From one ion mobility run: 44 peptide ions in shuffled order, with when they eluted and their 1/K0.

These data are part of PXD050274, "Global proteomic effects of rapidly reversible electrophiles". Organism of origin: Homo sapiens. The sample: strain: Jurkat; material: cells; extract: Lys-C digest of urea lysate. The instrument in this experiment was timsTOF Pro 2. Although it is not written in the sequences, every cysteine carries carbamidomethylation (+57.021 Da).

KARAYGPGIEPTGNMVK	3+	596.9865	22.1	0.829
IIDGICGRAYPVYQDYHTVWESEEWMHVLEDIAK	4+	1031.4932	49.0	1.153
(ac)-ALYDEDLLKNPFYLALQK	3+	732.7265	52.0	0.943
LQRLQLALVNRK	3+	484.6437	26.6	0.801
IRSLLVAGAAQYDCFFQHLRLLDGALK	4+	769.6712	47.7	0.981
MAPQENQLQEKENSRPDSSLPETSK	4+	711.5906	21.8	0.893
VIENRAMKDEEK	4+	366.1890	13.7	0.716
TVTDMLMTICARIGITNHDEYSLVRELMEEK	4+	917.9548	51.0	1.098
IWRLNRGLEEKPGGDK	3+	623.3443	23.0	0.826
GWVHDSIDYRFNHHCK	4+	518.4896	23.4	0.790
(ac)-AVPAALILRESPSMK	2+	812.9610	42.4	1.097
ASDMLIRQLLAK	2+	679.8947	36.8	0.975
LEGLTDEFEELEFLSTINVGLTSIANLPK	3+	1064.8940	56.7	1.228
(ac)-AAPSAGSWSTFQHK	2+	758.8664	30.2	1.044
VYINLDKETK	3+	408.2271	23.7	0.739
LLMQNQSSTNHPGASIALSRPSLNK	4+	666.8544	27.8	0.941
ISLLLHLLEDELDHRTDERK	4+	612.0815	41.8	0.836
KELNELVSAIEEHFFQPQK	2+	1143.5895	46.2	1.240
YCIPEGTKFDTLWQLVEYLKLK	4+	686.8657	50.7	0.957
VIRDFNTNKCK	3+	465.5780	15.2	0.749
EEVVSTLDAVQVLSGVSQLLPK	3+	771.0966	55.7	0.998
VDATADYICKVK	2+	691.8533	24.5	1.021
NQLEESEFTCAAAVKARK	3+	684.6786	24.6	0.907
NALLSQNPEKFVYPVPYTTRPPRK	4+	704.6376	32.0	0.950
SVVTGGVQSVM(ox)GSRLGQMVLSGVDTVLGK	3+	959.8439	48.6	1.186
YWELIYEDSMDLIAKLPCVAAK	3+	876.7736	53.8	0.950
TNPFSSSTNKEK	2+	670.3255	16.6	0.929
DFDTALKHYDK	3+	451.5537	24.8	0.727
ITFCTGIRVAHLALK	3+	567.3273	33.3	0.830
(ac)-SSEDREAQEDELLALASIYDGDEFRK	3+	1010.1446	45.5	1.179
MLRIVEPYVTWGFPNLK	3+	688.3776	45.0	0.956
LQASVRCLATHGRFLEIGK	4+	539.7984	29.1	0.825
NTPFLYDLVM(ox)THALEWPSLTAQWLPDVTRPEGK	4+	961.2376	52.9	1.095
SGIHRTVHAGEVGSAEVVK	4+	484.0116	17.7	0.816
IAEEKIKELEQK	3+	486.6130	21.3	0.767
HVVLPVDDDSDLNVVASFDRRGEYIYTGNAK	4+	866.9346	37.9	1.042
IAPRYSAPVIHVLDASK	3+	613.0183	30.4	0.898
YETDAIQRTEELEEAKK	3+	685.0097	25.2	0.925
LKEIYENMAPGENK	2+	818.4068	24.5	1.035
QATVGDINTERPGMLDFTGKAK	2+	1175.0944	30.2	1.247
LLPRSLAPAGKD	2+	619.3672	24.5	0.941
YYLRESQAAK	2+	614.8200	17.6	0.921
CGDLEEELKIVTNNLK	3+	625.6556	41.8	0.892
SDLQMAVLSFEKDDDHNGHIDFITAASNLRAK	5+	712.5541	40.1	0.961